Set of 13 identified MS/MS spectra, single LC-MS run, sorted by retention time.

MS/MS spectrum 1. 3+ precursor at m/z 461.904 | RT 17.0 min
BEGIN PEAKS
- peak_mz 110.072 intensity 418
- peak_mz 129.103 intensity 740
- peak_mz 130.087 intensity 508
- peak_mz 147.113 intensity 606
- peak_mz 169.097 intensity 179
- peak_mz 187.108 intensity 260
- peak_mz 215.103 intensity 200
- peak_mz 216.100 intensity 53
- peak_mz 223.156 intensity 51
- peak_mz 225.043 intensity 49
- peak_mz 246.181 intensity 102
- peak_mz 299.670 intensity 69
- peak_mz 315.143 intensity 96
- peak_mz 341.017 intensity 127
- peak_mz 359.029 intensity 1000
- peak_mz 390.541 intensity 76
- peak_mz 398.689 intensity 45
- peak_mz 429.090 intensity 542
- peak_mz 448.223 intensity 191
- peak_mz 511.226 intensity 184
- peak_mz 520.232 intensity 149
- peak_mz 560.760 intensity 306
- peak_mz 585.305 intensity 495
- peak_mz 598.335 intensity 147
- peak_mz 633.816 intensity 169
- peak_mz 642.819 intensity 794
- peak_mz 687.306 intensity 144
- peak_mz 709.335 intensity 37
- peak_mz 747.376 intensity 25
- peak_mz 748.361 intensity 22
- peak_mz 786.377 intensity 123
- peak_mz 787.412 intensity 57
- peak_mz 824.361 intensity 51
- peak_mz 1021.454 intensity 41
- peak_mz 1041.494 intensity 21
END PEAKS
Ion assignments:
* 147.113 = y1 +K
* 246.181 = y2 +V
* 598.335 = y6
* 299.670 = y6++
* 585.305 = y11++
* 390.541 = y11+++
* 642.819 = y12++ +D
* 215.103 = b2 +VD
* 786.377 = b7
* 129.103 = y1-H2O
* 130.087 = y1-NH3
* 633.816 = y12-H2O++
* 560.760 = b11-H2O++
* 187.108 = a2
* 216.100 = GGT internal
* 110.072 = imm. H
Assignment: VDSVRNDHGGTVK
How sure: strong
Chemical formula: C56H94N20O21
Explained intensity: 63%

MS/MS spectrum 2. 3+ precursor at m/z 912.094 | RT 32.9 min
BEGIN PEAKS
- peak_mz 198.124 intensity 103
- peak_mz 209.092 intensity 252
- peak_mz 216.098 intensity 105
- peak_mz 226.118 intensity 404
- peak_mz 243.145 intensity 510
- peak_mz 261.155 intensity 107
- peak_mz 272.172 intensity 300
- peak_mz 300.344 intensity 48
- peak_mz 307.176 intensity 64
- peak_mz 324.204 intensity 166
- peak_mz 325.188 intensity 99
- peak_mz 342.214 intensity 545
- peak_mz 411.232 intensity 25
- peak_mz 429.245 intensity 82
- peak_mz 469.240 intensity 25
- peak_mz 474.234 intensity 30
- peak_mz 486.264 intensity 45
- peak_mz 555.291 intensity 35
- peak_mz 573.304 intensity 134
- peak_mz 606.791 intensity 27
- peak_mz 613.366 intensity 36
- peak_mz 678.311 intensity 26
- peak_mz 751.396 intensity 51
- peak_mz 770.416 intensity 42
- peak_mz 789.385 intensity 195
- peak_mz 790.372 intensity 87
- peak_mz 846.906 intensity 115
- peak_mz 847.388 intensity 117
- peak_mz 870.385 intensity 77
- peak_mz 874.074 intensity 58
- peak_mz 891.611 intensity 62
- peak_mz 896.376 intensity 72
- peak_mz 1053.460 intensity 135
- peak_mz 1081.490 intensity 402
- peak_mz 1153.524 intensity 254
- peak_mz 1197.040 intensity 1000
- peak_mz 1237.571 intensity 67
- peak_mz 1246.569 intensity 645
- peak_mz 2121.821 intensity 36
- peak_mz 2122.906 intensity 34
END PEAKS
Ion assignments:
* 272.172 = y2 +PR
* 770.416 = y7
* 789.385 = y14++
* 846.906 = y15++ +D
* 1081.490 = y19++
* 1153.524 = y21++ +GS
* 1197.040 = y22++ +S
* 1246.569 = y23++ +V
* 874.074 = y24+++ +K
* 243.145 = b2 +NK
* 342.214 = b3 +V
* 429.245 = b4 +S
* 486.264 = b5 +G
* 573.304 = b6 +S
* 1237.571 = y23-H2O++
* 226.118 = b2-NH3
* 324.204 = b3-H2O
* 325.188 = b3-NH3
* 411.232 = b4-H2O
* 469.240 = b5-NH3
* 555.291 = b6-H2O
Assignment: NKVSGSPEQDDYSSGRQEALGQEPR
How sure: strong
Chemical formula: C111H176N36O45
Explained intensity: 78%

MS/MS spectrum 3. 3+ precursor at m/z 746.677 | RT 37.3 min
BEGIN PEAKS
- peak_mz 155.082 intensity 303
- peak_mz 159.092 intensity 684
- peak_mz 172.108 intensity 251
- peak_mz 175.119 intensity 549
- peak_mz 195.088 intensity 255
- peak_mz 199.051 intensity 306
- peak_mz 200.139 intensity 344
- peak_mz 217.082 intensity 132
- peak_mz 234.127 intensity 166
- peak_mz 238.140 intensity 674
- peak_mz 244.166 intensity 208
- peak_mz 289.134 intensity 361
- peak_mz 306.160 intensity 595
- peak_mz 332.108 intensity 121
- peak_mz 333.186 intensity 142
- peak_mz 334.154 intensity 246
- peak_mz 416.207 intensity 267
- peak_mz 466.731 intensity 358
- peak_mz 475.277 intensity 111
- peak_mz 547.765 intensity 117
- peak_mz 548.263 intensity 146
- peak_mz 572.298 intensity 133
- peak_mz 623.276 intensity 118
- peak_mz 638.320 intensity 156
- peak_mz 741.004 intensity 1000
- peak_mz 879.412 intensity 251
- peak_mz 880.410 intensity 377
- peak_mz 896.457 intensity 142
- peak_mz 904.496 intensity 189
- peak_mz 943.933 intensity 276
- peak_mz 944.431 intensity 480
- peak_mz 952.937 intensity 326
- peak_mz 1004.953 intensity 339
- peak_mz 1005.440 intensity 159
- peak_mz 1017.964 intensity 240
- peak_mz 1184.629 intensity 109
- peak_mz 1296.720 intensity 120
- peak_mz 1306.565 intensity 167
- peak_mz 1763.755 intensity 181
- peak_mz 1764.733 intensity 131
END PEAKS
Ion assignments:
* 175.119 = y1 +R
* 475.277 = y4 +GSR
* 238.140 = y4++
* 416.207 = y8++
* 466.731 = y9++ +T
* 952.937 = y18++
* 334.154 = b2 +WF
* 1306.565 = b11
* 1763.755 = b16
* 879.412 = y17-H2O++
* 943.933 = y18-H2O++
* 944.431 = y18-NH3++
* 1017.964 = y19-NH3++
* 306.160 = a2
* 741.004 = precursor-NH3+++
* 217.082 = ES internal
* 159.092 = imm. W
Assignment: WFESTDGRTPETPSGDGSRR
How sure: strong
Chemical formula: C93H140N30O35
Explained intensity: 58%

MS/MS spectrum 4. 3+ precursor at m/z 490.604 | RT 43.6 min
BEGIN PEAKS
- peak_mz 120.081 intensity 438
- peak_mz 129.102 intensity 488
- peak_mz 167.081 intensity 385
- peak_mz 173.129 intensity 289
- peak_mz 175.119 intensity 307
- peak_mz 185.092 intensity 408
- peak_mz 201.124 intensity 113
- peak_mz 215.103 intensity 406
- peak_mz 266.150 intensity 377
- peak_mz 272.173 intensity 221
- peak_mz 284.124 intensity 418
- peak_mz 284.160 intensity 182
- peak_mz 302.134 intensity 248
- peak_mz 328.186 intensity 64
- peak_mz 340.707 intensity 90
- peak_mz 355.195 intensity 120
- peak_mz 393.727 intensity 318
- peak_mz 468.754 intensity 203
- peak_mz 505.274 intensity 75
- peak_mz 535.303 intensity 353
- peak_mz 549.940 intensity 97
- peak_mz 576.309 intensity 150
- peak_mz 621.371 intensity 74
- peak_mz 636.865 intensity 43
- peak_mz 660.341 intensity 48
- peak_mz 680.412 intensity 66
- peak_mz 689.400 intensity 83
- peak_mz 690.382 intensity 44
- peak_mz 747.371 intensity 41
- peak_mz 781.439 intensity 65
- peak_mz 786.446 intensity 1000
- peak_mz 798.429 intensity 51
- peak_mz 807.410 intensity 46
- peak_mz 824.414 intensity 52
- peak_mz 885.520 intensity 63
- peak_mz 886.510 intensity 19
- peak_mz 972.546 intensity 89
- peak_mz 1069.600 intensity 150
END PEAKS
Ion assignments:
* 175.119 = y1 +R
* 505.274 = y4 +SKD
* 576.309 = y5 +A
* 689.400 = y6 +L
* 786.446 = y7 +P
* 393.727 = y7++
* 885.520 = y8 +V
* 972.546 = y9 +S
* 1069.600 = y10 +P
* 535.303 = y10++
* 215.103 = b2 +VD
* 302.134 = b3 +S
* 284.124 = b3-H2O
* 167.081 = PS-H2O internal
* 185.092 = PS internal
* 266.150 = SVP-H2O internal
* 284.160 = SVP internal
Assignment: VDSVPSVPLASKDR
How sure: very strong
Chemical formula: C63H108N18O22
Explained intensity: 65%

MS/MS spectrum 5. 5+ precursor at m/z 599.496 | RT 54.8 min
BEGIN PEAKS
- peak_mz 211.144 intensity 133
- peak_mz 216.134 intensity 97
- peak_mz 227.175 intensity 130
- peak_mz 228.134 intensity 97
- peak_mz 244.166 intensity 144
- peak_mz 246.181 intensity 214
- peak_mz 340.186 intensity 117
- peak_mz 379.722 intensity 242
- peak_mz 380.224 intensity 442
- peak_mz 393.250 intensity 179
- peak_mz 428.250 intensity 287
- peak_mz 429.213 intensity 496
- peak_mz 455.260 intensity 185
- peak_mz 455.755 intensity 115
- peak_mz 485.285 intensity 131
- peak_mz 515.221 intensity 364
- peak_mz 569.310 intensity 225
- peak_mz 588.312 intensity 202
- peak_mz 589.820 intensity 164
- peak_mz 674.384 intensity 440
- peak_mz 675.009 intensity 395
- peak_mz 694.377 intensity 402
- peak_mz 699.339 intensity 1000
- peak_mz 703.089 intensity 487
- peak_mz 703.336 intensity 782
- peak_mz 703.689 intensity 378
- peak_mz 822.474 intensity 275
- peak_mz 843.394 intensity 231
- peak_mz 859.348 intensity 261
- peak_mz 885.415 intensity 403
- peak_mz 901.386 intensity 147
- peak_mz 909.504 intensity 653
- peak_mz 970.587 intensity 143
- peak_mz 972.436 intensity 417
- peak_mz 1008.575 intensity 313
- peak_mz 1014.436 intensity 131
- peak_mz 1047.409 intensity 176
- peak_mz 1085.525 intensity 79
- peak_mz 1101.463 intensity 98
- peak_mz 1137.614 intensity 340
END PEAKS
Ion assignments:
* 246.181 = y2 +VK
* 393.250 = y3 +F
* 694.377 = y6 +DSV
* 822.474 = y7 +K
* 909.504 = y8 +S
* 455.260 = y8++
* 1008.575 = y9 +V
* 1137.614 = y10 +E
* 569.310 = y10++
* 674.384 = y12++ +PI
* 588.312 = y16+++
* 703.689 = y20+++
* 699.339 = b6
* 885.415 = b7 +W
* 211.144 = PI internal
* 216.134 = SK internal
* 340.186 = PIE internal
* 515.221 = QRDD internal
Assignment: ALQRDDWSGSDGKDDPIEVSKDSVFVK
How sure: strong
Chemical formula: C129H201N35O47
Explained intensity: 51%

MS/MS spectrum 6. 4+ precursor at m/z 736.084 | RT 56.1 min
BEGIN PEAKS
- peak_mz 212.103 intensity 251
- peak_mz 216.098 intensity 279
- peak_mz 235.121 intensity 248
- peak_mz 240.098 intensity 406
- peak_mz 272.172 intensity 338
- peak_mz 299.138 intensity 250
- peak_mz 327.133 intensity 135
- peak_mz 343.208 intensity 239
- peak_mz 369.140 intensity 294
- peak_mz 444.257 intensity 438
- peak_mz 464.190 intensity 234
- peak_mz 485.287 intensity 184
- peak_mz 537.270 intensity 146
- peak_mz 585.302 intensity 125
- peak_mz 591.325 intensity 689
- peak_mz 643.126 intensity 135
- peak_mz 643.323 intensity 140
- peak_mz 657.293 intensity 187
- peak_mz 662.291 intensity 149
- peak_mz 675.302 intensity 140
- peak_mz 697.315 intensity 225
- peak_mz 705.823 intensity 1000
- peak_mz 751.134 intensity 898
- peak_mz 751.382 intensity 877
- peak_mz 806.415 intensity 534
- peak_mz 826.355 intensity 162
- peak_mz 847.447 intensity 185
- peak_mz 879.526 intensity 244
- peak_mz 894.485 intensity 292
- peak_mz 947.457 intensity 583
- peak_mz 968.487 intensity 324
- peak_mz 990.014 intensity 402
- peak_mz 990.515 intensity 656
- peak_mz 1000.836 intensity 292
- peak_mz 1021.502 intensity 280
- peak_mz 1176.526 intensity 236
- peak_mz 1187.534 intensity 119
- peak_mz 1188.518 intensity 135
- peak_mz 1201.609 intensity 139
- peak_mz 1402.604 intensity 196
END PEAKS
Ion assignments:
* 272.172 = y2 +PR
* 343.208 = y3 +A
* 444.257 = y4 +T
* 591.325 = y5 +F
* 806.415 = y7 +SQ
* 1021.502 = y9 +SQ
* 1402.604 = b13
Assignment: GGYDGYRPSFSNTPNSGYSQSQFTAPR
How sure: strong
Chemical formula: C128H181N37O44
Explained intensity: 21%

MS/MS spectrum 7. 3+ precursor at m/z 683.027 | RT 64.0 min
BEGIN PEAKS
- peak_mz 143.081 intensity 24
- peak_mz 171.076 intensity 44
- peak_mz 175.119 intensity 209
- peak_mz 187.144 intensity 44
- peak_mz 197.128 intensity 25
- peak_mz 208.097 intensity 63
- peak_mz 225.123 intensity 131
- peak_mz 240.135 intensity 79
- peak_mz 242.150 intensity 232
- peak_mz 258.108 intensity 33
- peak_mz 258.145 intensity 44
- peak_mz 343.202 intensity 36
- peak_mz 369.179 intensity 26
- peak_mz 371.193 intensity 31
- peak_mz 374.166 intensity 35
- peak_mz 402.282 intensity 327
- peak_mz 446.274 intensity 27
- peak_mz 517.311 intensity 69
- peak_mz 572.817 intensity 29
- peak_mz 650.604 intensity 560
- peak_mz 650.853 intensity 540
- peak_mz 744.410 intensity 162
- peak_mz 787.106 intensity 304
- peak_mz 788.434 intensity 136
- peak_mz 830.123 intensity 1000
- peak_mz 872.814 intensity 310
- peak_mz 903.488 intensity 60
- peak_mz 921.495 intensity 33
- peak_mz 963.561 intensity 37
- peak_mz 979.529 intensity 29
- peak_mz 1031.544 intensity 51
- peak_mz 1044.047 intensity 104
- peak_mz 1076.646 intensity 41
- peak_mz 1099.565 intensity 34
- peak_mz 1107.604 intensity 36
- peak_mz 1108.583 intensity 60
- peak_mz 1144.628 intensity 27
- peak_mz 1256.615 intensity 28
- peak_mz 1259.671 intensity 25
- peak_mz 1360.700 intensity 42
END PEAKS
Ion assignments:
* 175.119 = y1 +R
* 446.274 = y4 +TIG
* 903.488 = y8
* 1031.544 = y9 +Q
* 1144.628 = y10 +L
* 572.817 = y10++
* 1259.671 = y11 +D
* 1360.700 = y12 +T
* 374.166 = b4
* 343.202 = y6-H2O++
* 921.495 = y17-NH3++
* 171.076 = b2-H2O
* 1256.615 = b12-NH3
Assignment: STQGVTLTDLQEAEKTIGR
How sure: strong
Chemical formula: C85H147N25O33
Explained intensity: 13%

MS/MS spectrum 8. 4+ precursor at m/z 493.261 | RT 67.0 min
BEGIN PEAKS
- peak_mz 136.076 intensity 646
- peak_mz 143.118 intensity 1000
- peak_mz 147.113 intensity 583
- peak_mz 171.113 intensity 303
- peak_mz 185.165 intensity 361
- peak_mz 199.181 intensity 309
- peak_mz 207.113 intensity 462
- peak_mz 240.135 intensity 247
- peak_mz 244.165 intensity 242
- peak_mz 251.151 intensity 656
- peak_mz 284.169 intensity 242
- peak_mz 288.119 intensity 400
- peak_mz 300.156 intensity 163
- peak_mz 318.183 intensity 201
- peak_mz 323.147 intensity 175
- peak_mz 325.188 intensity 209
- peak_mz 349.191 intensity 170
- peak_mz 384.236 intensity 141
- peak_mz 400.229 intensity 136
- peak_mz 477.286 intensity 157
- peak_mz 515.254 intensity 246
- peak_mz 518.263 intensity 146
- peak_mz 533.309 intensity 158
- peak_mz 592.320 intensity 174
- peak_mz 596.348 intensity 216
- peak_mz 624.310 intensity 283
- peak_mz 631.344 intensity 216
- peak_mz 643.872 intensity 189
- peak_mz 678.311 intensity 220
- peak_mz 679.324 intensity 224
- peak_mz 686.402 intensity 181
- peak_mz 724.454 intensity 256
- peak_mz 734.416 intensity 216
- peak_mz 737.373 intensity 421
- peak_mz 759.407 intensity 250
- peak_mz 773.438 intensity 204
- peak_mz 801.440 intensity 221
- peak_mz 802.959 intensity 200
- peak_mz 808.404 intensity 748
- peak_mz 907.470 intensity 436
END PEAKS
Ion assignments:
* 147.113 = y1 +K
* 349.191 = y3 +AM
* 477.286 = y4 +K
* 737.373 = y6 +ME
* 808.404 = y7 +A
* 907.470 = y8 +V
* 171.113 = b2 +GL
* 592.320 = b6
* 143.118 = a2
* 288.119 = ATD internal
* 300.156 = DAL internal
* 323.147 = GHQ internal
Assignment: GLGHQVATDALVAMEKAMK
How sure: strong
Chemical formula: C84H144N24O26S2
Explained intensity: 39%

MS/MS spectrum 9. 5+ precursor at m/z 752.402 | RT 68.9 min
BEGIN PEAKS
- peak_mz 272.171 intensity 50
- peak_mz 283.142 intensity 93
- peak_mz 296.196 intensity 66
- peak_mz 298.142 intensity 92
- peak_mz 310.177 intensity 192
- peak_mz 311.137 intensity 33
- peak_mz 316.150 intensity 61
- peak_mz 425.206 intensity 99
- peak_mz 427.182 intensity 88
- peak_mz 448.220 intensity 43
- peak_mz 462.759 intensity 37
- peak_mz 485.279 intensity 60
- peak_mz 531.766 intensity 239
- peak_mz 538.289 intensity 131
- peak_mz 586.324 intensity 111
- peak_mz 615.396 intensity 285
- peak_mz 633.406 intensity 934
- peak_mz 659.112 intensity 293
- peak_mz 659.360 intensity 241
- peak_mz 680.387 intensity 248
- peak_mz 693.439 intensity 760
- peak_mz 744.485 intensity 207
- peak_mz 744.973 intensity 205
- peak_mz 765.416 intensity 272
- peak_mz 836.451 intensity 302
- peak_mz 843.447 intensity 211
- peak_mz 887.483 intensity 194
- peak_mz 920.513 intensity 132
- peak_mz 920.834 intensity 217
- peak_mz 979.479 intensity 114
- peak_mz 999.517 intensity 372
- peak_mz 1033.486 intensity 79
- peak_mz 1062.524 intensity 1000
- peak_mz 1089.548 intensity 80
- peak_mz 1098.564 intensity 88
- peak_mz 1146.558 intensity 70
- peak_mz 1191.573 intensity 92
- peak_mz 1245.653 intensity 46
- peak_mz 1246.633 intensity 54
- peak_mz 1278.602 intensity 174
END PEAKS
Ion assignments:
* 310.177 = y2 +YK
* 425.206 = y3 +D
* 538.289 = y4 +L
* 765.416 = y6 +NI
* 836.451 = y7 +A
* 999.517 = y8 +Y
* 1245.653 = y10 +FV
* 448.220 = b4
* 1089.548 = b10
* 298.142 = LSD-H2O internal
* 316.150 = LSD internal
Assignment: FGKDNVILSDIRKPPAHVFHSGPFVYANILDYK
How sure: strong
Chemical formula: C177H265N45O46
Explained intensity: 21%

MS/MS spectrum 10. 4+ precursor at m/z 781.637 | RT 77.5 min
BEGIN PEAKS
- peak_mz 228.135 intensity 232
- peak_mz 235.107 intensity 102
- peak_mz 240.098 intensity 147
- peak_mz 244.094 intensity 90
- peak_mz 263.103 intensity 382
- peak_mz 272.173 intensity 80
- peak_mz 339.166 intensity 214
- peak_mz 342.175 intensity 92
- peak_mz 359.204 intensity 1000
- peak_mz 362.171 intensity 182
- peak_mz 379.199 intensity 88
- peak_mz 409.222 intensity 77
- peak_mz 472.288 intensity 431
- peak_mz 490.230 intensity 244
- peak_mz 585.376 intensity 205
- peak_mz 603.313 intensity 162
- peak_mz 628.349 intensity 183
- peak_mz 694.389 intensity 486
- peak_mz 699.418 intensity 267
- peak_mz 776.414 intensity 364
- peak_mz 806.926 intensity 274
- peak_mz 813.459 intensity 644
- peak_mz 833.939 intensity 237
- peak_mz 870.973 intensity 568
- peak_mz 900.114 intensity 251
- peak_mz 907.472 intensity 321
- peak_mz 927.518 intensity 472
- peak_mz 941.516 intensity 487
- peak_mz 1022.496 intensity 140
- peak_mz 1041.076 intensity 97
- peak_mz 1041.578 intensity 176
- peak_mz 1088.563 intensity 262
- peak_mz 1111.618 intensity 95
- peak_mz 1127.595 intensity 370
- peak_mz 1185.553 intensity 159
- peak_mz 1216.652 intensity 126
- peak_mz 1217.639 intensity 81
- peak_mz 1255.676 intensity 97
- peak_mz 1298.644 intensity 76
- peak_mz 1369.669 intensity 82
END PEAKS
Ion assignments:
* 272.173 = y2 +PR
* 359.204 = y3 +S
* 907.472 = y7
* 1022.496 = y8 +D
* 1185.553 = y9 +Y
* 1298.644 = y10 +L
* 1369.669 = y11 +A
* 342.175 = y3-NH3
* 240.098 = b2-NH3
* 339.166 = b3-NH3
* 409.222 = b4-H2O
Assignment: QQVAPMDDETGKELVLALYDYQEKSPR
How sure: strong
Chemical formula: C136H215N35O47S
Explained intensity: 24%
Likely interfering peptide: FDVQLKDLEKWQNNLLPSR (3+, m/z 781.75): b2 263.103, b3 362.171, y4 472.288, b4 490.230, y5 585.376, b5 603.313, y6 699.418, y7 813.459, y8 941.516, b9 1088.563, y9 1127.595

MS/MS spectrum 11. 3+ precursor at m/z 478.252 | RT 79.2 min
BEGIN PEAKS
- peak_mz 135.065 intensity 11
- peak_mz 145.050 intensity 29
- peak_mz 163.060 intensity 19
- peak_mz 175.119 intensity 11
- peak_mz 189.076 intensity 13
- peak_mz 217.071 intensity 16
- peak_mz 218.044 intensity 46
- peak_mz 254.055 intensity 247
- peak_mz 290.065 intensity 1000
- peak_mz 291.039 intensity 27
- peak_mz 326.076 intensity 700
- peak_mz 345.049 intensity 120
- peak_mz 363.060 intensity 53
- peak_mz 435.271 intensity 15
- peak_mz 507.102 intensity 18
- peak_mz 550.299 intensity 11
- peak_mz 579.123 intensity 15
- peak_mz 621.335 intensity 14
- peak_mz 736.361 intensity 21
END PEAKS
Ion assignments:
* 175.119 = y1 +R
* 435.271 = y3 +FL
* 550.299 = y4 +D
* 621.335 = y5 +A
* 736.361 = y6 +D
Assignment: ELINNLDADFLR
How sure: strong
Chemical formula: C63H101N17O21
Explained intensity: 3%

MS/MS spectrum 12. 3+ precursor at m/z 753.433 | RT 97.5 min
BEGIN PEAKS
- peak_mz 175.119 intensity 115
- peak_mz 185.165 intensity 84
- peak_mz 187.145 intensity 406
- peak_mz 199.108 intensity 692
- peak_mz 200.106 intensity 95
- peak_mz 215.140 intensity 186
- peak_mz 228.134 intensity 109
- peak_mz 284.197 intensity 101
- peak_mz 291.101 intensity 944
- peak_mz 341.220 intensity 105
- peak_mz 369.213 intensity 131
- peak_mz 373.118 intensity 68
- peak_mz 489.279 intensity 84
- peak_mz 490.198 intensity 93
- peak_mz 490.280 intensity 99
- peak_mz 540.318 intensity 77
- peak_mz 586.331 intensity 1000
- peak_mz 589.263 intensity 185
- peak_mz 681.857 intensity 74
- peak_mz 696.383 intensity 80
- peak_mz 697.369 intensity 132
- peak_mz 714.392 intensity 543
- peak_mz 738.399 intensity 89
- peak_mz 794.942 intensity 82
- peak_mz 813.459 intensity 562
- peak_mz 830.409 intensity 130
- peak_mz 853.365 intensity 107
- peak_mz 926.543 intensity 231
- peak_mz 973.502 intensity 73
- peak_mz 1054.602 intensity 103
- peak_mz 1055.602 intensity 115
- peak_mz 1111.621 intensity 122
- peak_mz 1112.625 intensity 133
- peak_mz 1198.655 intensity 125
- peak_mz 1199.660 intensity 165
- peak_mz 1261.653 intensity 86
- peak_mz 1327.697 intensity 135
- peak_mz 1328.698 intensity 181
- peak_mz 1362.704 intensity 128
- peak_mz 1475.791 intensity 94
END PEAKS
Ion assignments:
* 1261.653 = y11
* 1362.704 = y12 +T
* 681.857 = y12++
* 1475.791 = y13 +L
* 738.399 = y13++
* 794.942 = y14++ +I
* 215.140 = b2 +TL
* 369.213 = b4-H2O
* 187.145 = a2
Assignment: TLTAIAVILTNFDDGRPLLSK
How sure: strong
Chemical formula: C102H172N26O31
Explained intensity: 16%

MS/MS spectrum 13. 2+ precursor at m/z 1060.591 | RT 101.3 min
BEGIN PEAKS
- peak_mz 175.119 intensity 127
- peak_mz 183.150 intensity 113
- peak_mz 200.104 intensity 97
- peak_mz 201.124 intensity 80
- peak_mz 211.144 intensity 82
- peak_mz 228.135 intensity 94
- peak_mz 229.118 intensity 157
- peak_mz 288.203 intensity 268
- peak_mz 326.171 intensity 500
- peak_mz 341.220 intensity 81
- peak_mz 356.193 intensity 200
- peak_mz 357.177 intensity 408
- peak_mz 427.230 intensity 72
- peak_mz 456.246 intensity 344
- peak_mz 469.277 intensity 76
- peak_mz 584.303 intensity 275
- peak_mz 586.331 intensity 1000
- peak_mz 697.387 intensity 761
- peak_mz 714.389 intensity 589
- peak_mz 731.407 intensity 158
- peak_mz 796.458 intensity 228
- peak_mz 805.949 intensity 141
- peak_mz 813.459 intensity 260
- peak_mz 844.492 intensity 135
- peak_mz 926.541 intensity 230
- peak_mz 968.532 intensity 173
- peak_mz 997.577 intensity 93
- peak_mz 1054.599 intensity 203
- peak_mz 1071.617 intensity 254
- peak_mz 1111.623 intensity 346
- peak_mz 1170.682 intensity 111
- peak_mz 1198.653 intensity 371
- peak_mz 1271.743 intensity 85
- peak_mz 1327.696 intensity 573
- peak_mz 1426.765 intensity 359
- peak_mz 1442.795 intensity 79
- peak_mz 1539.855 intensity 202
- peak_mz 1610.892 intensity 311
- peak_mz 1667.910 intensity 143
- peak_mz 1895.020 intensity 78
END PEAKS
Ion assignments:
* 175.119 = y1 +R
* 288.203 = y2 +L
* 731.407 = y7
* 844.492 = y8 +I
* 1071.617 = y11 +GAV
* 1170.682 = y12 +V
* 1271.743 = y13 +T
* 1442.795 = y15 +GN
* 1610.892 = y17 +PA
* 805.949 = y17++
* 968.532 = y20++ +PLD
* 926.541 = y9-NH3
* 997.577 = y10-NH3
* 1054.599 = y11-NH3
* 228.135 = VGA internal
* 326.171 = PLD internal
* 341.220 = GAVI internal
Assignment: ALPLDPAGNTVGAVIGSALDLR
How sure: strong
Chemical formula: C93H158N26O30
Explained intensity: 31%

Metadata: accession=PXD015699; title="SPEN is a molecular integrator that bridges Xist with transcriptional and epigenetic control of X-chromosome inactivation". Species: Mus musculus. Proteins were cut into peptides with trypsin. Acquisition details: instrument Q Exactive HF-X, fragmentation HCD.